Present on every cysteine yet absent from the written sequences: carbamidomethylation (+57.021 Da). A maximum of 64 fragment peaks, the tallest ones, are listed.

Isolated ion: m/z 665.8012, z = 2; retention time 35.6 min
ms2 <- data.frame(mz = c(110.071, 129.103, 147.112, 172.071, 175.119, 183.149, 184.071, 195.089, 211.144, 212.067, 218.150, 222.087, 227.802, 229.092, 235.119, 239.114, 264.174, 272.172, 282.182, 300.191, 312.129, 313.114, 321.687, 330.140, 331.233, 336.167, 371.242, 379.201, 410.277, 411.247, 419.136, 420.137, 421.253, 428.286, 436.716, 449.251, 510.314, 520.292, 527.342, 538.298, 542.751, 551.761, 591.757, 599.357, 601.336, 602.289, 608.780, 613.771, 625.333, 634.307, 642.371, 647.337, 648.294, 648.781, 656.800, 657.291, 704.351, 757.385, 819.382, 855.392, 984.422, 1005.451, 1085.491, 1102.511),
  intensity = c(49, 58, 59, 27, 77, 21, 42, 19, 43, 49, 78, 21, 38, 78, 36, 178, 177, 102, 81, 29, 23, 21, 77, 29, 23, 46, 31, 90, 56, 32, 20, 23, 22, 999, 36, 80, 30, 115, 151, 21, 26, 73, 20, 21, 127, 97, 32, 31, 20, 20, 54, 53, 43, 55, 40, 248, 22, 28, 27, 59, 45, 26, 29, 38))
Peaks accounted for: 175.119 (y1); 212.067 (b2-NH3); 229.092 (b2); 272.172 (y2); 312.129 (b3-H2O); 313.114 (b3-NH3); 321.687 (y5^2); 330.140 (b3); 379.201 (y6^2); 411.247 (y3-NH3); 436.716 (y7^2); 510.314 (y4-NH3); 527.342 (y4); 542.751 (y9-H2O^2); 551.761 (y9^2); 608.780 (y10^2); 642.371 (y5); 656.800 (precursor-H2O^2); 657.291 (precursor-NH3^2); 855.392 (y7-NH3); 1085.491 (y9-NH3); 1102.511 (y9)
Call: NNTEDDDVRPR 99%
Elemental formula: C51H83N19O23; Error: -2.3 ppm; Intensity explained: 32%; Bonds covered: 9 of 10; Protein's organism: Mus musculus; Residues whose order the peaks leave open: V8-R9

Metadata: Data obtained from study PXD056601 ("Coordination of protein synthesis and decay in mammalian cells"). The sample originates from Mus musculus. The proteins underwent trypsin digestion. Instrument: Orbitrap Exploris 480, HCD.